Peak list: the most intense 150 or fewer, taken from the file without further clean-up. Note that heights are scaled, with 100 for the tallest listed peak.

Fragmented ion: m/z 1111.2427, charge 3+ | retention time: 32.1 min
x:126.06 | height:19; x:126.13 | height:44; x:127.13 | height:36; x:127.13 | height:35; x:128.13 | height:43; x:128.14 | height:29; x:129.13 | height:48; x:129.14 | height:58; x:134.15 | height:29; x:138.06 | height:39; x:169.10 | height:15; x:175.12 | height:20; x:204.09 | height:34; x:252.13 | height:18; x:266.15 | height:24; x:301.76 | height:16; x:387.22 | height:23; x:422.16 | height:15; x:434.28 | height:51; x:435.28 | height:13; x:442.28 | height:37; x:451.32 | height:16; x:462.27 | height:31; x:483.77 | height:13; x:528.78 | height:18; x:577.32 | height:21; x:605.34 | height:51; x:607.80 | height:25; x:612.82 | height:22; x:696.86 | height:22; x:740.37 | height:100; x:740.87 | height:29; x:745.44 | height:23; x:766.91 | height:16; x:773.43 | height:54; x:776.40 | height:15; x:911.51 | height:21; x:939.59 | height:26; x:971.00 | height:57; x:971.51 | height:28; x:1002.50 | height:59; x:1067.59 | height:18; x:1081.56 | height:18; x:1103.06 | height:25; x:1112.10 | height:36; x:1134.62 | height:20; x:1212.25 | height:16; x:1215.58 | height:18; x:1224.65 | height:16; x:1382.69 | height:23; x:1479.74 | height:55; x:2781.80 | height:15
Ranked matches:
- [TMTpro]-HYPAPEGPAPAPPGPLPPAPNSGTGPSGVAGGR: 0.90
PTMs: a TMTpro tag on the N-terminus
Elemental formula: C143[13C]7H228N40[15N]2O44
Mass error: -0.2 ppm
Protein match: IQ motif and SEC7 domain-containing protein 2 (Iqsec2, Q5DU25)
Protein positions: 637-669
Order taken from the database: P3-A4, P5-G7, P8-A9, P10-A11, P12-N21, S22-G32
Fragment assignments: y1+ (175.12) | y12+ (1002.50) | b1+ (442.28) | b2+ (605.34) | b4+ (773.43) | b4++ (387.22) | b7++ (528.78) | b9+ (1224.65) | b9++ (612.82) | b11++ (696.86) | y9-NH3+ (740.37) | y25-NH3++ (1081.56) | int(PPG) (252.13) | int(PAP) (266.15) | int(PPGPL) (462.27) | reporter ion (126.13) | reporter ion (127.13) | reporter ion (127.13) | reporter ion (128.13) | reporter ion (128.14) | reporter ion (129.13) | reporter ion (129.14) | reporter ion (134.15)

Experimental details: Species: Mus musculus. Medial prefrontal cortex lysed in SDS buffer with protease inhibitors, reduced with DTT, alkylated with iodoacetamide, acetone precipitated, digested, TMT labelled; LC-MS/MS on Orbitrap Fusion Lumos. Experimental condition: material: medial prefrontal cortex. Peptides were generated by digestion with trypsin. Instrument = Orbitrap Fusion Lumos.